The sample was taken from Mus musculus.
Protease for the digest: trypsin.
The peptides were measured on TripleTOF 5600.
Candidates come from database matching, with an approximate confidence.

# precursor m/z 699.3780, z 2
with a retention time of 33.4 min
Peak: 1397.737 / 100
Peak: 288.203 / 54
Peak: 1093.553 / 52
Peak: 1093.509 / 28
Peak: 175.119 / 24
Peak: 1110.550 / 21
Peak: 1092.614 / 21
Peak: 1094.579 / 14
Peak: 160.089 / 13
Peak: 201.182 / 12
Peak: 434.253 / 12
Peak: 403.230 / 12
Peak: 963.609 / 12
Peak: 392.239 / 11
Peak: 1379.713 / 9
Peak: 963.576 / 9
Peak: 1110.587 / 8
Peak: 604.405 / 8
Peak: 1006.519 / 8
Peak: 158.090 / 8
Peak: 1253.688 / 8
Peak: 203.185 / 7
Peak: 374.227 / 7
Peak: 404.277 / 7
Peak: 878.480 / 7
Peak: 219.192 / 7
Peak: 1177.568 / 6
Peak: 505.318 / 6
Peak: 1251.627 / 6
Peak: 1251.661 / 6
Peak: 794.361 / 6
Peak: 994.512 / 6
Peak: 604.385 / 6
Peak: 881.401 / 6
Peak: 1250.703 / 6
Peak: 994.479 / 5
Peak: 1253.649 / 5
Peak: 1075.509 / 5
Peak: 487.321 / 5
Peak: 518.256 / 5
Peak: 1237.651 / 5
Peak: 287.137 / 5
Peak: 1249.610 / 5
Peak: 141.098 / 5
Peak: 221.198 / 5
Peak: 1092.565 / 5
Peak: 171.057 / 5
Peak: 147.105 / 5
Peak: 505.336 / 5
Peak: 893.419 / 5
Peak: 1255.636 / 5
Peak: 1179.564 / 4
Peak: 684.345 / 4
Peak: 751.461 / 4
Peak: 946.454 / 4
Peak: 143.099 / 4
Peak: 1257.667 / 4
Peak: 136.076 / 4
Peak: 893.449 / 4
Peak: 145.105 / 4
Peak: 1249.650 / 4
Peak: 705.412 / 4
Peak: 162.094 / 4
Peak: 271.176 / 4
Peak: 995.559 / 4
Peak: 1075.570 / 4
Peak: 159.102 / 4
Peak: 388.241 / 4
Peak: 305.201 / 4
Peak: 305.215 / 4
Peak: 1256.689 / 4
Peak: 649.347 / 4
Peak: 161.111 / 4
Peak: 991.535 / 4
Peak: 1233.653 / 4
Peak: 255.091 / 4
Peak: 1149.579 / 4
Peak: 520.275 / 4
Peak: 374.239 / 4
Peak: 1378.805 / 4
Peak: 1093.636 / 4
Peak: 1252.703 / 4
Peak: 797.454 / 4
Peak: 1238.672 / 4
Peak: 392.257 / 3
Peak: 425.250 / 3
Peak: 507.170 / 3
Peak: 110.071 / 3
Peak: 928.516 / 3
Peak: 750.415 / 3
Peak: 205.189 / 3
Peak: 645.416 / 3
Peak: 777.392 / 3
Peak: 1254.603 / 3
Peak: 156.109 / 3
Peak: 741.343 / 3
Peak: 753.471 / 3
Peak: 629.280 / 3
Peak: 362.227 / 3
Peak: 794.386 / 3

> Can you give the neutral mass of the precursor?
Applying (m/z − 1.00728) × 2 yields 1396.741 Da.

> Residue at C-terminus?
Arginine (R)

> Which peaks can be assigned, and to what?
{"y_1 +R": 175.12, "y_2 +L": 288.20, "y_3 +D": 403.23, "y_4 +D": 518.26, "y_6 +FE": 794.36, "y_7 +V": 893.45, "y_8 +L": 1006.52, "b_1 +[iTRAQ8plex]-S": 392.24, "b_2 +L": 505.34, "b_3 +V": 604.41, "b_4 +F": 751.46, "b_7 +EDD": 1110.55, "y_1-NH3": 158.09, "y_2-NH3": 271.18, "y_5-H2O": 629.28, "b_2-H2O": 487.32, "b_7-H2O": 1092.57, "internal FEDD": 507.17, "tag ion": 305.22}

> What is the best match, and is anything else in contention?
1) [iTRAQ8plex]-SLVFEDDLR 99%